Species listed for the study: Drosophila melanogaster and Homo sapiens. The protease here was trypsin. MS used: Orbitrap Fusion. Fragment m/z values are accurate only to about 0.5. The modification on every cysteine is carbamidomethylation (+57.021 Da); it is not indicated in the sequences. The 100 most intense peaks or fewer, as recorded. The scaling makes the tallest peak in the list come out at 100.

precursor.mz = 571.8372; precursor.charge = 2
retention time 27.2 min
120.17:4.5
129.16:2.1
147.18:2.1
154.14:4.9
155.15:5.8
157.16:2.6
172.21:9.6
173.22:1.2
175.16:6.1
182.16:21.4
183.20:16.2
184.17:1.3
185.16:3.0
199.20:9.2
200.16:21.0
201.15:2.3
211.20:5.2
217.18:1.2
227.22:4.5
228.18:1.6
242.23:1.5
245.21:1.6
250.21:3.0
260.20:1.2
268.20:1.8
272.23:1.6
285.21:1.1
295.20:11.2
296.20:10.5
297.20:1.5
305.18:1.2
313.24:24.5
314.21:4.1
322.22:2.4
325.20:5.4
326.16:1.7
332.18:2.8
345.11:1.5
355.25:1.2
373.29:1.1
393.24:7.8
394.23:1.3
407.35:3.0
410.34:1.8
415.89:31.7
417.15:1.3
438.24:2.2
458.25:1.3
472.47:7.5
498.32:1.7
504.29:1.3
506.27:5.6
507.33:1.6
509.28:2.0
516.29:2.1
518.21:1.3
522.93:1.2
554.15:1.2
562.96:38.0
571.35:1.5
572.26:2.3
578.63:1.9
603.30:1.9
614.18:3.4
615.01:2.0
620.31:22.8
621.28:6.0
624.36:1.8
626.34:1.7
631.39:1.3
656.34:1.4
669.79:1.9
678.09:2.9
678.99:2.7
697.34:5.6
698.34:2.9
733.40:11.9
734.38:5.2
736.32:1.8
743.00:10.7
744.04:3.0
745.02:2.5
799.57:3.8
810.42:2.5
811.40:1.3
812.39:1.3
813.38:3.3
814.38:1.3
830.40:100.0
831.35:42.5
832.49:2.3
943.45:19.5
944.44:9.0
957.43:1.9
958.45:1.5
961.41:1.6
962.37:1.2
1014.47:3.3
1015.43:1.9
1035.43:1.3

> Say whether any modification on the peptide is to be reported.
No modifications to list.

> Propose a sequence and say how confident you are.
QALPINLAFR
Certainty: 99%

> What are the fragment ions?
[(175.16, "y1"), (322.22, "y2"), (620.31, "y5"), (733.40, "y6"), (830.40, "y7"), (415.89, "y7 2+"), (943.45, "y8"), (472.47, "y8 2+"), (1014.47, "y9"), (200.16, "b2"), (313.24, "b3"), (157.16, "y1-H2O"), (813.38, "y7-NH3"), (182.16, "b2-H2O"), (295.20, "b3-H2O"), (172.21, "a2"), (562.96, "parent-H2O 2+"), (120.17, "immonium F"), (621.28, "y5 isotope"), (734.38, "y6 isotope"), (814.38, "y7-NH3 isotope"), (831.35, "y7 isotope"), (944.44, "y8 isotope"), (1015.43, "y9 isotope")]

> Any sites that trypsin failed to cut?
No.

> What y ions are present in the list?
y1, y2, y5, y6, y7, y8 and y9.

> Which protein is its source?
Interleukin enhancer-binding factor 2 homolog (CG5641, Q9VG73, Drosophila melanogaster), residues 267 to 276.